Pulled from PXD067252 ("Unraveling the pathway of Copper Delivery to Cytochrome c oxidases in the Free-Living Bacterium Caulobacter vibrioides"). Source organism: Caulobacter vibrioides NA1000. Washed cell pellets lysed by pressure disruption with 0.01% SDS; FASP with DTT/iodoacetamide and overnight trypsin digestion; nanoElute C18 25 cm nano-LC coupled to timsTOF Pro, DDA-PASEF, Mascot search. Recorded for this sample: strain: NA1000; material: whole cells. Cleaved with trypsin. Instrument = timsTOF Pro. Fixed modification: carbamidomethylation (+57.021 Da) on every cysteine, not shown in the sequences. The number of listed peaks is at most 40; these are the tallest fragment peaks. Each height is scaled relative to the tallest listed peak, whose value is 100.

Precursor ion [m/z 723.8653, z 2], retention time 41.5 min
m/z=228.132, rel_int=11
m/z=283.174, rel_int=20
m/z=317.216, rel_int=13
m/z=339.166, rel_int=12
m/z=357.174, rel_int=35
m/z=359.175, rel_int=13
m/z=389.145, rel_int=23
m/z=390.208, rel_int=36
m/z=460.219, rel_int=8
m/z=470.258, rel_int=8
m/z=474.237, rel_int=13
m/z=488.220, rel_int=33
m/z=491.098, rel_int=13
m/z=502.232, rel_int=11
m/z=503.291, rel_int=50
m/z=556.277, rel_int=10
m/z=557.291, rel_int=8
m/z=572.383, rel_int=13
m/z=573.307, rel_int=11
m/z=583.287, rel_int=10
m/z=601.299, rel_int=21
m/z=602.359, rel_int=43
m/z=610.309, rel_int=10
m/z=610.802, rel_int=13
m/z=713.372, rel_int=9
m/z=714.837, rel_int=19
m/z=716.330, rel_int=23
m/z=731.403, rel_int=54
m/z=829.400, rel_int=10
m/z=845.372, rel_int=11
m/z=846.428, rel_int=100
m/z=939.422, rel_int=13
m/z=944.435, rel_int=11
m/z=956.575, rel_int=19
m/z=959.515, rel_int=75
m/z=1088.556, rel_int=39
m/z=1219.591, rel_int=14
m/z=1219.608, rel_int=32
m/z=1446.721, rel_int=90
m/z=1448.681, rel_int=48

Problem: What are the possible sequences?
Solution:
#1 VGAMELDEVLSQR (0.99)

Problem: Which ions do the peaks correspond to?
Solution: 228.132 b3, 359.175 b4, 389.145 internal GAME, 390.208 y3, 460.219 a5, 488.220 b5, 503.291 y4, 573.307 a6, 583.287 b6-H2O, 601.299 b6, 602.359 y5, 610.309 y10^2, 716.330 b7, 731.403 y6, 829.400 y7-NH3, 845.372 b8, 846.428 y7, 944.435 b9, 959.515 y8, 1088.556 y9, 1219.591 y10, 1446.721 precursor

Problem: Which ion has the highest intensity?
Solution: The peak at m/z 846.428 is assigned to y7, which represents the last 7 residues (DEVLSQR), charge 1+.